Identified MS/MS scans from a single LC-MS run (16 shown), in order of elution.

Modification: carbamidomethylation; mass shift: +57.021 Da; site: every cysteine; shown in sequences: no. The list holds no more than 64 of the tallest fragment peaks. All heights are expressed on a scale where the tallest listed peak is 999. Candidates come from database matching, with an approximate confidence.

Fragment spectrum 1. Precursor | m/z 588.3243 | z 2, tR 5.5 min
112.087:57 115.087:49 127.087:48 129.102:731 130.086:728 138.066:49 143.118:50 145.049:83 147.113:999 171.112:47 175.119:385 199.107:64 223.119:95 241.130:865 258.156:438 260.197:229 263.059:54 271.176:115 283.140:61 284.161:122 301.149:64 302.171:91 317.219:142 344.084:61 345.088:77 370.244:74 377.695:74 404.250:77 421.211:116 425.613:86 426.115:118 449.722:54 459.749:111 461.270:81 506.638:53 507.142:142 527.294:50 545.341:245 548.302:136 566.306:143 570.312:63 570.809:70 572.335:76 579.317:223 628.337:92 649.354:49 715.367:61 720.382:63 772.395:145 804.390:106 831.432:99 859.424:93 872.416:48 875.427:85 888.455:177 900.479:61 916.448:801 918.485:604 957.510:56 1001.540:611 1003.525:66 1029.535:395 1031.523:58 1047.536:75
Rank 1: TRPTATSGSGLK (confidence 0.99)
Calculated monoisotopic mass: 1174.6306 Da
What each peak is: y1 +K at 147.113, y2 +L at 260.197, y3 +G at 317.219, y4 +S at 404.250, y5 +G at 461.270, y6 +S at 548.302, y7 +T at 649.354, y8 +A at 720.382, y10 +PT at 918.485, y10++ at 459.749, b2 +TR at 258.156, b5 +PTA at 527.294, b6 +T at 628.337, b7 +S at 715.367, b8 +G at 772.395, b9 +S at 859.424, b10 +G at 916.448, b11 +L at 1029.535, y1-H2O at 129.102, y1-NH3 at 130.086, y10-H2O at 900.479, b2-NH3 at 241.130, b8-H2O++ at 377.695, b9-H2O++ at 421.211, b10-H2O++ at 449.722, a9 at 831.432, a10 at 888.455, a11 at 1001.540, p-H2O++ at 579.317, int. GL-CO at 143.118, int. GL at 171.112, int. PT at 199.107, R-NH3 immonium at 112.087

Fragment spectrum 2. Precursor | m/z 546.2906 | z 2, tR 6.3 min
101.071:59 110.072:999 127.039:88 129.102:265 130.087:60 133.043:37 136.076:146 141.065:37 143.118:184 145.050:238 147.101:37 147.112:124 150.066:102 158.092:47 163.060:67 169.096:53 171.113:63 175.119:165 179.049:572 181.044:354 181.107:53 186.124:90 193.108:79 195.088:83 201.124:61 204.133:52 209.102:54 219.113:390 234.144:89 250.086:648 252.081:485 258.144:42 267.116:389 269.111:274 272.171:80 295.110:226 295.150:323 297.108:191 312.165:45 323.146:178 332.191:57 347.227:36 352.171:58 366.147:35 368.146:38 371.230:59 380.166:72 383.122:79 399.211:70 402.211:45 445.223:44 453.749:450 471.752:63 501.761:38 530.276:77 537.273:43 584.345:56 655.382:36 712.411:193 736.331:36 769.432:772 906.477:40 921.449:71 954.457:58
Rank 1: GGAHGGAGRPALA (confidence 0.99)
Calculated monoisotopic mass: 1090.5632 Da
What each peak is: y4 at 371.230, y6 +GR at 584.345, y7 +A at 655.382, y8 +G at 712.411, y9 +G at 769.432, y10 +H at 906.477, y10++ at 453.749, b4 at 323.146, b5 +G at 380.166, b11++ at 445.223, b12++ +L at 501.761, b9-H2O++ at 352.171, a3 at 158.092, a4 at 295.150, p-H2O++ at 537.273, H immonium at 110.072

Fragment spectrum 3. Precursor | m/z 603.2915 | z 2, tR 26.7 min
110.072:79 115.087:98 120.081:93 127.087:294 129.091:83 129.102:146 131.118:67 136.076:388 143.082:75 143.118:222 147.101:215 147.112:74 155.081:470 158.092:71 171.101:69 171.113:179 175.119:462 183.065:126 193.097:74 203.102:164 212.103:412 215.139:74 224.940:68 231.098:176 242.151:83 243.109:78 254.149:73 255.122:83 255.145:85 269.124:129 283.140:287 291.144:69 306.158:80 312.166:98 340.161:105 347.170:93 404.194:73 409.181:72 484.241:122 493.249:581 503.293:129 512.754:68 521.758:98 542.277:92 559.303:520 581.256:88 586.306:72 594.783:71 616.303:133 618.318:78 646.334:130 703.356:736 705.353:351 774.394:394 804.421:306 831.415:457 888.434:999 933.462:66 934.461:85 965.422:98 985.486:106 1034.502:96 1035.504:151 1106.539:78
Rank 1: YGPGGAGSPGVMR (confidence 0.99)
Calculated monoisotopic mass: 1204.5659 Da
What each peak is: y1 +R at 175.119, y2 +M at 306.158, y5 +PGV at 559.303, y6 +S at 646.334, y7 +G at 703.356, y8 +A at 774.394, y9 +G at 831.415, y10 +G at 888.434, y11 +P at 985.486, y11++ at 493.249, y12++ +G at 521.758, y1-NH3 at 158.092, y5-NH3 at 542.277, y11-H2O++ at 484.241, y12-H2O++ at 512.754, a2 at 193.097, p-NH3++ at 594.783, int. GP-CO at 127.087, int. GP at 155.081, int. GPG at 212.103, int. GGAG at 243.109, int. PGV at 254.149, int. GPGG at 269.124, int. PGGA at 283.140, int. PGGAG at 340.161, Y immonium at 136.076
Likely also present: VATEVSDNLTR (2+, m/z 602.81): b2 at 171.113, y4 at 503.293, y5 at 618.318, y6 at 705.353, y7 at 804.421, y8 at 933.462

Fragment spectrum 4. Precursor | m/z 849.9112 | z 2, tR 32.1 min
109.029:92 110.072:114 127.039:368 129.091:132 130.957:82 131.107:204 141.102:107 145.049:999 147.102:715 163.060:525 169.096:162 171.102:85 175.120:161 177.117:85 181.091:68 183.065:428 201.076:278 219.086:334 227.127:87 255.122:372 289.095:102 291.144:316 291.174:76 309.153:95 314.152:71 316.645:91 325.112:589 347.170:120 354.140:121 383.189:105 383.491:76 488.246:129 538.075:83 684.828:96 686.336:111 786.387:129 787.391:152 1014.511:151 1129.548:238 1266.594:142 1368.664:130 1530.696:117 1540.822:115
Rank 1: APYTHDINTPTPSER (confidence 0.99)
Calculated monoisotopic mass: 1697.8009 Da
What each peak is: y1 +R at 175.120, y4 +PSE at 488.246, y6 +PT at 686.336, y7 +T at 787.391, y9 +IN at 1014.511, y10 +D at 1129.548, y11 +H at 1266.594, y13 +YT at 1530.696, b2 +AP at 169.096, b3-H2O at 314.152, a2 at 141.102, H immonium at 110.072

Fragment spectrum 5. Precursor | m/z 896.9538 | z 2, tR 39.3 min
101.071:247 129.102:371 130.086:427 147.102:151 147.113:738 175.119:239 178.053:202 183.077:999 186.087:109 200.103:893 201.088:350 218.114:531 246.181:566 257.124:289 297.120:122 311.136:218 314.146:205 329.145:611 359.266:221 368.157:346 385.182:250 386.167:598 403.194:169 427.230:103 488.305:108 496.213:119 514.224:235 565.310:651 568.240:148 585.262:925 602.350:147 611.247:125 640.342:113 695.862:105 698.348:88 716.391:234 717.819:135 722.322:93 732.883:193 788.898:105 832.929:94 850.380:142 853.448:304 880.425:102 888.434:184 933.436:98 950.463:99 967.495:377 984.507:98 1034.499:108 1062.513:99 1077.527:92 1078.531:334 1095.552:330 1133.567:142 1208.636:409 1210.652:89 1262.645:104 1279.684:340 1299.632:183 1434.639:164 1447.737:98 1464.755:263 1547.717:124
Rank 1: (+42.01)-SAQGQALQNHNNELVK (confidence 0.99)
Calculated monoisotopic mass: 1791.8864 Da
What each peak is: y1 +K at 147.113, y2 +V at 246.181, y3 +L at 359.266, y4 +E at 488.305, y5 +N at 602.350, y6 +N at 716.391, y7 +H at 853.448, y8 +N at 967.495, y9 +Q at 1095.552, y10 +L at 1208.636, y11 +A at 1279.684, y11++ at 640.342, y13 +GQ at 1464.755, y13++ at 732.883, b2 +(+42.01)-SA at 201.088, b3 +Q at 329.145, b4 +G at 386.167, b5 +Q at 514.224, b6 +A at 585.262, b7 +L at 698.348, b13 at 1434.639, b13++ at 717.819, b14 +L at 1547.717, y1-H2O at 129.102, y1-NH3 at 130.086, y8-NH3 at 950.463, y9-NH3 at 1078.531, y11-NH3 at 1262.645, y12-NH3++ at 695.862, y13-NH3 at 1447.737, b2-H2O at 183.077, b3-H2O at 311.136, b4-H2O at 368.157, b5-H2O at 496.213, b6-NH3 at 568.240, p-NH3++ at 888.434, int. QG at 186.087, int. AQ at 200.103, int. AQG at 257.124, int. QGQ at 314.146, int. AQGQ at 385.182, int. ALQN at 427.230, Q immonium at 101.071

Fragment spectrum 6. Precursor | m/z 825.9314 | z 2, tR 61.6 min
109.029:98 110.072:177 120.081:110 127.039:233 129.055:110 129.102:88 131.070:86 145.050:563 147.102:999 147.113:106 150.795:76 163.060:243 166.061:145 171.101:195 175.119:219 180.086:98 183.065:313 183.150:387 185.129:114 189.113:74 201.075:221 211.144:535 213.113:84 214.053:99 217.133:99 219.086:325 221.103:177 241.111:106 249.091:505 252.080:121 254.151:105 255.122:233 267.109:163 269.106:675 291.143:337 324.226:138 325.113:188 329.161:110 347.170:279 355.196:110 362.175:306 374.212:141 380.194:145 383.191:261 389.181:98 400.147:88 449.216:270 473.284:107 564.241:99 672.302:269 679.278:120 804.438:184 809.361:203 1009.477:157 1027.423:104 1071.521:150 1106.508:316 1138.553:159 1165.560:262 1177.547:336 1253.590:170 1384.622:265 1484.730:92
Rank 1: LASTLGVSLHGPNNDR (confidence 0.90)
Calculated monoisotopic mass: 1649.8485 Da
What each peak is: y1 +R at 175.119, y6 at 672.302, y7 +H at 809.361, y9 +SL at 1009.477, y11 +GV at 1165.560, b2 +LA at 185.129, b3-H2O at 254.151, b4-H2O at 355.196, H immonium at 110.072

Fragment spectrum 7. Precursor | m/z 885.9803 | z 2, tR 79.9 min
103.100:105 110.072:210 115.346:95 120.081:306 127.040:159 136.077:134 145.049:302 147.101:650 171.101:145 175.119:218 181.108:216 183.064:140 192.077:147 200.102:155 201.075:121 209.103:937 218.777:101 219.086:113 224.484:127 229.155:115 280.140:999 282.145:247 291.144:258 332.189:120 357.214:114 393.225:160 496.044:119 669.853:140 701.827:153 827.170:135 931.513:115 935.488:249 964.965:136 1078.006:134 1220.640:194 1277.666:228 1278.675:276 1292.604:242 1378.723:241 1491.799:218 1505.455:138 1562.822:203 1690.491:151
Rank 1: AHALTGTAITAAYAPVSR (confidence 0.90)
Calculated monoisotopic mass: 1769.9424 Da
What each peak is: y1 +R at 175.119, y9 at 935.488, y12 +TAI at 1220.640, y13 +G at 1277.666, y14 +T at 1378.723, y15 +L at 1491.799, y16 +A at 1562.822, b2 +AH at 209.103, b3 +A at 280.140, b4 +L at 393.225, a2 at 181.108, int. AITA at 357.214, H immonium at 110.072, Y immonium at 136.077, y13 isotope at 1278.675

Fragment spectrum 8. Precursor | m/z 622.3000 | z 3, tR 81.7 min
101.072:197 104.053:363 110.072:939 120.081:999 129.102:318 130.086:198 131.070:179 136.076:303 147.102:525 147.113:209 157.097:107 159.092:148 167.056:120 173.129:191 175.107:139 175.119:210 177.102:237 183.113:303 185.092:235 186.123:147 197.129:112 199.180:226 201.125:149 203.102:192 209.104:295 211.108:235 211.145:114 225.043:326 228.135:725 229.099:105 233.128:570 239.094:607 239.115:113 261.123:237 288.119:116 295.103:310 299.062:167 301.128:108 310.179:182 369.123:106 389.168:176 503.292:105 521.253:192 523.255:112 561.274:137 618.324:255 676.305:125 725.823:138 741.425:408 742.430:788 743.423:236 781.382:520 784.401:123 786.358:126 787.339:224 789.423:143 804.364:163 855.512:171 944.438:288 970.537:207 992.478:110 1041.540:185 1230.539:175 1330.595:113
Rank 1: LNVAHTFFMQDNHYK (confidence 0.99)
Calculated monoisotopic mass: 1863.8726 Da
What each peak is: y1 +K at 147.113, y2 +Y at 310.179, y4 +NH at 561.274, y5 +D at 676.305, y6 +Q at 804.364, y10 at 1330.595, b2 +LN at 228.135, y1-H2O at 129.102, y1-NH3 at 130.086, y6-H2O at 786.358, y6-NH3 at 787.339, y11-NH3++ at 725.823, b2-NH3 at 211.108, Q immonium at 101.072, M immonium at 104.053, H immonium at 110.072, F immonium at 120.081, Y immonium at 136.076

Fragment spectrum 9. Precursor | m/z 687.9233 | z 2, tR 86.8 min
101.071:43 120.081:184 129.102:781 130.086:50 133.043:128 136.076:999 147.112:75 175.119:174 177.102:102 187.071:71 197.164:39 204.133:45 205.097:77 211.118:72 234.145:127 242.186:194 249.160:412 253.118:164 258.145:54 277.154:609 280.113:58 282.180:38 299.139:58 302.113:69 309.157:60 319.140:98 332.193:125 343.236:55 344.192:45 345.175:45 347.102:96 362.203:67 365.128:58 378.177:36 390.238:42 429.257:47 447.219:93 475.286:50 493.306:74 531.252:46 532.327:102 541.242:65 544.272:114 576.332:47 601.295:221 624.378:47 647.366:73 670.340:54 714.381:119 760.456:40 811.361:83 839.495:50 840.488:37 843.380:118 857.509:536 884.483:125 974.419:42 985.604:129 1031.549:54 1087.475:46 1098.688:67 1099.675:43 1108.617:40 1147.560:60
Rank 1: YLIKPLATLQSK (confidence 0.99)
Calculated monoisotopic mass: 1373.8282 Da
What each peak is: y1 +K at 147.112, y2 +S at 234.145, y3 +Q at 362.203, y4 +L at 475.286, y5 +T at 576.332, y6 +A at 647.366, y7 +L at 760.456, y8 +P at 857.509, y8++ at 429.257, y9 +K at 985.604, y9++ at 493.306, y10 +I at 1098.688, b2 +YL at 277.154, b3 +I at 390.238, y1-H2O at 129.102, y1-NH3 at 130.086, y3-H2O at 344.192, y3-NH3 at 345.175, y8-H2O at 839.495, y8-NH3 at 840.488, a2 at 249.160, int. IK at 242.186, int. PLA at 282.180, Q immonium at 101.071, Y immonium at 136.076

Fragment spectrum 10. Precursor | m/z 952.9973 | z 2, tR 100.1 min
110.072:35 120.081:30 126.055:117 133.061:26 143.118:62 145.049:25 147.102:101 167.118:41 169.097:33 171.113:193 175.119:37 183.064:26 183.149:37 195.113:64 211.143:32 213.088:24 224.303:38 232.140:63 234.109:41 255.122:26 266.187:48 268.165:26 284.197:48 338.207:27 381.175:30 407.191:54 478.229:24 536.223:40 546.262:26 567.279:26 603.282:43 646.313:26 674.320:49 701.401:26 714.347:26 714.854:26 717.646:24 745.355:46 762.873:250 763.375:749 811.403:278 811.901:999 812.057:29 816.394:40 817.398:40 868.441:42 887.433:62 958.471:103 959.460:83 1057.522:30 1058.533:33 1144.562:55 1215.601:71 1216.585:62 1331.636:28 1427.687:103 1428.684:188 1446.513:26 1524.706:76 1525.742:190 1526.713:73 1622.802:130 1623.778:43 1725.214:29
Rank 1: AVLPPPDASVAAAAAGGGAEGR (confidence 0.99)
Calculated monoisotopic mass: 1903.9752 Da
What each peak is: y1 +R at 175.119, y2 +G at 232.140, y6 at 546.262, y7 +G at 603.282, y8 +A at 674.320, y9 +A at 745.355, y10 +A at 816.394, y11 +A at 887.433, y12 +A at 958.471, y13 +V at 1057.522, y14 +S at 1144.562, y15 +A at 1215.601, y17 +PD at 1427.687, y17++ at 714.347, y18++ +P at 762.873, y19++ +P at 811.403, b2 +AV at 171.113, b3 +L at 284.197, b3-H2O at 266.187, a2 at 143.118, int. PPDA at 381.175, int. PPPD at 407.191, int. PPPDA at 478.229, int. PPDASV at 567.279, y17++ isotope at 714.854, y10 isotope at 817.398, y13 isotope at 1058.533

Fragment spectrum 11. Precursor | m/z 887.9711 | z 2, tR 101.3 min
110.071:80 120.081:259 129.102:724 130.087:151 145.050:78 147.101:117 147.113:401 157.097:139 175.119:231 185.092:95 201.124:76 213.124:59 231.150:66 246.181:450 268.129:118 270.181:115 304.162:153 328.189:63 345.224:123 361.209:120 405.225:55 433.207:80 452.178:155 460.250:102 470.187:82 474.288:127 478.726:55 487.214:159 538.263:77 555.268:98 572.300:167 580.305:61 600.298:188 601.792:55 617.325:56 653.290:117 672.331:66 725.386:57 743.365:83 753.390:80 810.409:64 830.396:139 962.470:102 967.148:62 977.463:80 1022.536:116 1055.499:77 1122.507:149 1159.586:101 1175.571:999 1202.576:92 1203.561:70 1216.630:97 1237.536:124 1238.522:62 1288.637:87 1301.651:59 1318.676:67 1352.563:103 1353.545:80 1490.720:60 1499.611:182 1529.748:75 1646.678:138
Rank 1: GVLSTTGHSTNFVLDVK (confidence 0.99)
Calculated monoisotopic mass: 1773.9261 Da
What each peak is: y1 +K at 147.113, y2 +V at 246.181, y3 +D at 361.209, y4 +L at 474.288, y9 at 1022.536, y10++ +H at 580.305, y11 +G at 1216.630, b2 +GV at 157.097, b3 +L at 270.181, b8 at 753.390, b11 +STN at 1055.499, b12 +F at 1202.576, b12++ at 601.792, b13 +V at 1301.651, b15 +LD at 1529.748, y1-NH3 at 130.087, y11-NH3++ at 600.298, a2 at 129.102, int. VLD at 328.189, H immonium at 110.071, F immonium at 120.081

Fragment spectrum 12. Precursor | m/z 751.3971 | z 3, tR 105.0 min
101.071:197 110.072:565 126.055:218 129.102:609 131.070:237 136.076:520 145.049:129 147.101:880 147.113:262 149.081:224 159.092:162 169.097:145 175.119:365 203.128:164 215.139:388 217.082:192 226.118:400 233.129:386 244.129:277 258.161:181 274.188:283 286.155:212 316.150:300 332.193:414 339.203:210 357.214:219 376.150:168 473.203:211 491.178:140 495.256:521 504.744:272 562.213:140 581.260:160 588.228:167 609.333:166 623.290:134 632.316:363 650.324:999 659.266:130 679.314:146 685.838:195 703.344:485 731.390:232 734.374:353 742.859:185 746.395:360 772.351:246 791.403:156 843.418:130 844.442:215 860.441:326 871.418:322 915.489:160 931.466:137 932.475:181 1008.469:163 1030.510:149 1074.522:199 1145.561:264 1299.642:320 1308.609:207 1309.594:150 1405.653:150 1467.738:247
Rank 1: DKLSEVLPAPQDNVHYSALR (confidence 0.90)
Calculated monoisotopic mass: 2251.1597 Da
What each peak is: y1 +R at 175.119, y5 at 609.333, y6 +H at 746.395, y9 +DNV at 1074.522, y11 +PQ at 1299.642, y11++ at 650.324, y12++ +A at 685.838, y13 +P at 1467.738, y13++ at 734.374, b2 +DK at 244.129, b3 +L at 357.214, b2-H2O at 226.118, b3-H2O at 339.203, int. SEV at 316.150, Q immonium at 101.071, H immonium at 110.072, Y immonium at 136.076

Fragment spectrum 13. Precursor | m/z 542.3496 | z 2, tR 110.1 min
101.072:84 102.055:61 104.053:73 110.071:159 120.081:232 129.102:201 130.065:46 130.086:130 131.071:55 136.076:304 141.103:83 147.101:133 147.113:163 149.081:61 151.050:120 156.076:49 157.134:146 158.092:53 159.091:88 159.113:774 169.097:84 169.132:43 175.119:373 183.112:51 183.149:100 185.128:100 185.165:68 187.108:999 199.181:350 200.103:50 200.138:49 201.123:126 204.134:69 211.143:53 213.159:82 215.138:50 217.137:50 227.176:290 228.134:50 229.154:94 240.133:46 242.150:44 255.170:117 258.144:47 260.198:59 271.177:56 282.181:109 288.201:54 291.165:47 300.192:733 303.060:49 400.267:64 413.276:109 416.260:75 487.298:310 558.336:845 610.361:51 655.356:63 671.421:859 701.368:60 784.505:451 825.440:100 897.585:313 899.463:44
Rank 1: SVLLIAAQLR (confidence 0.99)
Calculated monoisotopic mass: 1082.6812 Da
What each peak is: y1 +R at 175.119, y2 +L at 288.201, y3 +Q at 416.260, y4 +A at 487.298, y5 +A at 558.336, y6 +I at 671.421, y7 +L at 784.505, y8 +L at 897.585, b2 +SV at 187.108, b3 +L at 300.192, b4 +L at 413.276, y1-NH3 at 158.092, y2-NH3 at 271.177, b2-H2O at 169.097, b3-H2O at 282.181, a2 at 159.113, int. IA-CO at 157.134, int. IA at 185.128, int. VL-CO at 185.165, int. LL-CO at 199.181, int. AQ at 200.103, int. VL at 213.159, int. LL at 227.176, int. QL at 242.150, Q immonium at 101.072

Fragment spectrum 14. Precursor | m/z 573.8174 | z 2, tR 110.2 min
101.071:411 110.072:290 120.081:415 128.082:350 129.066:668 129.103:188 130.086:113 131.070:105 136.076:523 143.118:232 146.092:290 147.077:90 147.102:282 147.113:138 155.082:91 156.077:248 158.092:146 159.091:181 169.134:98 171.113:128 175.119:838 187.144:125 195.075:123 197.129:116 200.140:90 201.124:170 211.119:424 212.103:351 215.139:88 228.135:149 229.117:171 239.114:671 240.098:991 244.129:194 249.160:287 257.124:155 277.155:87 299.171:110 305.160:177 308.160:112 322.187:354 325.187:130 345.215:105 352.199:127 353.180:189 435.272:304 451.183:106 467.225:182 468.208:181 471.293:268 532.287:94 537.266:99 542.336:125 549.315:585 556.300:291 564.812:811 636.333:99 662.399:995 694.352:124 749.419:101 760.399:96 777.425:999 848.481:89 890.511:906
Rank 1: QQLDLNLFR (confidence 0.99)
Calculated monoisotopic mass: 1145.6193 Da
What each peak is: y1 +R at 175.119, y2 +F at 322.187, y3 +L at 435.272, y4 +N at 549.315, y5 +L at 662.399, y6 +D at 777.425, y7 +L at 890.511, b2 +QQ at 257.124, y1-NH3 at 158.092, y2-NH3 at 305.160, y4-NH3 at 532.287, y6-NH3 at 760.399, b2-H2O at 239.114, b2-NH3 at 240.098, b3-H2O at 352.199, b3-NH3 at 353.180, b4-H2O at 467.225, b4-NH3 at 468.208, b6-H2O at 694.352, a1 at 101.071, p-H2O++ at 564.812, int. LN-CO at 200.140, int. LD-CO at 201.124, int. LN at 228.135, int. LD at 229.117, F immonium at 120.081

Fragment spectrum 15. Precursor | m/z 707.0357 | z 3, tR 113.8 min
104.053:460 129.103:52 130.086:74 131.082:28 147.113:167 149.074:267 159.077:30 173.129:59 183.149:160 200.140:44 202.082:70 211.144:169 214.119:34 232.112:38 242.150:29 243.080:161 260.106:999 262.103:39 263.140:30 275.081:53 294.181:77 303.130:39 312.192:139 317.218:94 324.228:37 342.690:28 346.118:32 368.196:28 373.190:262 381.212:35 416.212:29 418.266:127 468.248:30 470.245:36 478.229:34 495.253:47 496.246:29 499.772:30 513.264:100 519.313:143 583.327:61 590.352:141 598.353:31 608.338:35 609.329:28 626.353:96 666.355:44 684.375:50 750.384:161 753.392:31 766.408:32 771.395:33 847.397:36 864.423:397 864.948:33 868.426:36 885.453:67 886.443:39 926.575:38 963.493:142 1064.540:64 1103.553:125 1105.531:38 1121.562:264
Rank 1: MQLPLTSNLGTVNCATTGIK (confidence 0.99)
Calculated monoisotopic mass: 2118.0813 Da
What each peak is: y1 +K at 147.113, y3 +GI at 317.218, y4 +T at 418.266, y5 +T at 519.313, y6 +A at 590.352, y7 +C at 750.384, y8 +N at 864.423, y9 +V at 963.493, y10 +T at 1064.540, y11 +G at 1121.562, b2 +MQ at 260.106, b3 +L at 373.190, b4 +P at 470.245, b5 +L at 583.327, b6 +T at 684.375, b8 +SN at 885.453, y1-H2O at 129.103, y1-NH3 at 130.086, y8-NH3 at 847.397, y11-H2O at 1103.553, y17-H2O++ at 864.948, b2-NH3 at 243.080, b7-H2O at 753.392, b8-NH3 at 868.426, a2 at 232.112, int. GT-CO at 131.082, int. GT at 159.077, int. LP-CO at 183.149, int. SN at 202.082, int. LP at 211.144, int. VN at 214.119, int. QL at 242.150, int. NC at 275.081, int. PLT-H2O at 294.181, int. TSN at 303.130, int. PLT at 312.192, int. LPL at 324.228, int. NCA at 346.118, int. LTSN at 416.212, int. PLTSN at 513.264, int. PLTSNL at 626.353, M immonium at 104.053

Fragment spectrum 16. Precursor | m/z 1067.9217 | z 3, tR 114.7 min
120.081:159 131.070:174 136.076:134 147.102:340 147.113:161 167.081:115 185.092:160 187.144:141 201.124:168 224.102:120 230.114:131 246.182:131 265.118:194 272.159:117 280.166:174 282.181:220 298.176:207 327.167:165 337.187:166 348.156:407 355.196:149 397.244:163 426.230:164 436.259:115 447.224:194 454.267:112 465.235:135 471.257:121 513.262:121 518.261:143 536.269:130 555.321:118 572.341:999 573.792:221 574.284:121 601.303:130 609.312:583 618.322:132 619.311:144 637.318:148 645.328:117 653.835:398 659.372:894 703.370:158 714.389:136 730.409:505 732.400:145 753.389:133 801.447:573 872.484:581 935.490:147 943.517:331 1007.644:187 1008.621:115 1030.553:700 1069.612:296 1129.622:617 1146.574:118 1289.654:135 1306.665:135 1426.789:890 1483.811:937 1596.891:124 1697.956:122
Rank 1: YTTVATLNAAASAAVVTIGPSIVSAAAASPTQVK (confidence 0.99)
Calculated monoisotopic mass: 3200.7293 Da
What each peak is: y1 +K at 147.113, y2 +V at 246.182, y5 +PTQ at 572.341, y6 +S at 659.372, y7 +A at 730.409, y8 +A at 801.447, y9 +A at 872.484, y10 +A at 943.517, y11 +S at 1030.553, y12 +V at 1129.622, y15 +PSI at 1426.789, y16 +G at 1483.811, y17 +I at 1596.891, y18 +T at 1697.956, b2 +YT at 265.118, b4 +TV at 465.235, b5 +A at 536.269, b6 +T at 637.318, b9 +LNA at 935.490, b14 at 1306.665, b3-H2O at 348.156, b4-H2O at 447.224, b5-H2O at 518.261, b6-H2O at 619.311, b12-H2O at 1146.574, int. PS-H2O at 167.081, int. PS at 185.092, int. TV at 201.124, int. TQ at 230.114, int. TVA at 272.159, int. PSI-H2O at 280.166, int. PSI at 298.176, int. PTQ at 327.167, int. IGPS at 355.196, int. PSIV at 397.244, Y immonium at 136.076

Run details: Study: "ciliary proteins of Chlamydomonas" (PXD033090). This one is from Chlamydomonas reinhardtii. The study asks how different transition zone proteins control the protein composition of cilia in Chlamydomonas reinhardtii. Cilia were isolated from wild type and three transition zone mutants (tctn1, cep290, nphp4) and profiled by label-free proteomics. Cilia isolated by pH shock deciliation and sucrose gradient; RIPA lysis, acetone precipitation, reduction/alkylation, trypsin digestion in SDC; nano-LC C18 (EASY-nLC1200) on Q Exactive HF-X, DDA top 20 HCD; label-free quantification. Sample details: strain: 21gr (CC-1690, mt+); genotype: wild type; material: cilia. Digestion enzyme: trypsin. The peptide ions were fragmented by HCD.